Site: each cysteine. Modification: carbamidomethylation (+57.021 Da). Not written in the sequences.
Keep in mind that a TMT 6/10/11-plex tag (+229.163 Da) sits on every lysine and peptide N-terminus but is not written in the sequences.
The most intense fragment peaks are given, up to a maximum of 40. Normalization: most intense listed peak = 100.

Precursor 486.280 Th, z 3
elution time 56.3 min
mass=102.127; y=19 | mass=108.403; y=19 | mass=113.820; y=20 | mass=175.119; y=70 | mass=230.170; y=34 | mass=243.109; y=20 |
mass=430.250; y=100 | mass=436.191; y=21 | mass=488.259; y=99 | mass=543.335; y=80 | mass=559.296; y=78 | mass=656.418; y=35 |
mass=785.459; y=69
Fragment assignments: 175.12 [y1], 488.26 [y5], 559.30 [y6], 430.25 [b2], 543.34 [b3], 656.42 [b4], 785.46 [b5], 243.11 [internal AGN], 230.17 [cleaved tag]
ID: AEILELAGNAAR (confident, 99%)
PTMs: only the fixed ones; Monoisotopic mass: 1455.8248 Da; Intensity explained: 88%; Bond coverage: 7 of 11; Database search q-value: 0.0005; Peptide ends: one end was not made by the enzyme; Residues the ladder does not order: A1-E2, G8-A11

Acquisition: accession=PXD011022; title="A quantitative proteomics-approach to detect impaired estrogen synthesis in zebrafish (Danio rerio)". Organism(s): Danio rerio. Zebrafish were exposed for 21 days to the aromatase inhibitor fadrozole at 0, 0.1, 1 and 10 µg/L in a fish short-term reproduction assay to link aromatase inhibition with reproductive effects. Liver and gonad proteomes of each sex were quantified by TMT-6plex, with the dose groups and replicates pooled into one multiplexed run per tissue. Recorded for this sample: material: testis; time: 21 days exposure. Protein cleavage by trypsin. Measured on Q Exactive.